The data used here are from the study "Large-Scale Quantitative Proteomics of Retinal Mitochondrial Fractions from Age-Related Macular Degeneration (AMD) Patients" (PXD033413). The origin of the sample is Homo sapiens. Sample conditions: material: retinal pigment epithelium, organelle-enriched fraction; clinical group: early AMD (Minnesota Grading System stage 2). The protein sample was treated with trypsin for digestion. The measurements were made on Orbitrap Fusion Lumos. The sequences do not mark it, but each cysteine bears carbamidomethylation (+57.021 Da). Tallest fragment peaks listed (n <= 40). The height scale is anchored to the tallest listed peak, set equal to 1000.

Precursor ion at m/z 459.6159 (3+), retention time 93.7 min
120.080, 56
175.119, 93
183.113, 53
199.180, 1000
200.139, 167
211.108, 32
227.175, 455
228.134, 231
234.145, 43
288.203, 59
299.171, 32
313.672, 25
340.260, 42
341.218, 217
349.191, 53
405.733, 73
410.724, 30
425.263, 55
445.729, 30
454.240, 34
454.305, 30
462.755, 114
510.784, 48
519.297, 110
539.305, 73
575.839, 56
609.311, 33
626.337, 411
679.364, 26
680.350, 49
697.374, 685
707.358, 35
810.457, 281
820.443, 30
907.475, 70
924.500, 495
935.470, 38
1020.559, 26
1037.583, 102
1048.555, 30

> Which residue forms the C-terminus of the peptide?
R, that is, arginine.

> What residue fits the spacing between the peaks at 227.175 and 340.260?
Between the peaks lies a gap of 113.085, matching leucine or isoleucine (L/I), for which the residue mass is 113.084.

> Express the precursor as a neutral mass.
With 1.00728 as the proton mass, (m/z − 1.00728) × 3 = 1375.826 Da.

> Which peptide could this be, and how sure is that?
1. LLLLNLASNHLR	very high

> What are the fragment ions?
199.180 is a2, 697.374 is y6, 924.500 is y8, 227.175 is b2, 626.337 is y5, 810.457 is y7, 228.134 is int LN, 341.218 is int LLN, 200.139 is int LN-CO, 462.755 is y8²⁺, 519.297 is y9²⁺, 1037.583 is y9, 175.119 is y1, 405.733 is y7²⁺, 539.305 is y4, 907.475 is y8-NH3, 288.203 is y2, 575.839 is y10²⁺, 425.263 is y3, 349.191 is y6²⁺, 680.350 is y6-NH3, 510.784 is y9-NH3²⁺, 340.260 is b3, 454.240 is y8-NH3²⁺, 609.311 is y5-NH3, 299.171 is int NLA, 454.305 is int LLLN, 679.364 is y6-H2O, 1020.559 is y9-NH3, 313.672 is y5²⁺

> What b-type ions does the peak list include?
b2 and b3.

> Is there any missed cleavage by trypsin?
Missed sites: 0.

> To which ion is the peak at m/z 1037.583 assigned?
m/z 1037.583 is assigned as y9, that is, the last 9 residues (LNLASNHLR), charge 1+.